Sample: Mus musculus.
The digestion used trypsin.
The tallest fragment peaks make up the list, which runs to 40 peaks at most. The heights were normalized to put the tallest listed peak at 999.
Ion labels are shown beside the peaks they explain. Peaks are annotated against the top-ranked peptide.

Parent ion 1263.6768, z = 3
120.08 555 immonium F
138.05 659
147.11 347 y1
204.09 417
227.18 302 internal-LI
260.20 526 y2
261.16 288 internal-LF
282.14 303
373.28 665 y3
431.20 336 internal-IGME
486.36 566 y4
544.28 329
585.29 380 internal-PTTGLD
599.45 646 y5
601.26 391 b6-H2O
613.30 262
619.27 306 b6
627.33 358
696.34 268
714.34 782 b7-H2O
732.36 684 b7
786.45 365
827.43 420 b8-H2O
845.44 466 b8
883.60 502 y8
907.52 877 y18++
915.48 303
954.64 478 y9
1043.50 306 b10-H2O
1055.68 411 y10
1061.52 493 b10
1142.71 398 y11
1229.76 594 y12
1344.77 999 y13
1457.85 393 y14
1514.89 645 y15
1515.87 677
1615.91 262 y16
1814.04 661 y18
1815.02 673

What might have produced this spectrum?
TSIGMELITDPSILFLDEPTTGLDSSTANAVLLLLK - 99%

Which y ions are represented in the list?
y1, y2, y3, y4, y5, y8, y9, y10, y11, y12, y13, y14, y15, y16 and y18.

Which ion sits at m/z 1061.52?
m/z 1061.52 is identified as b10, representing the first 10 residues (TSIGMELITD), charge 1+.

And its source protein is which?
Broad substrate specificity ATP-binding cassette transporter ABCG2 (Abcg2, Q7TMS5), residues 193 to 228.

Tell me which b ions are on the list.
b6, b7, b8 and b10.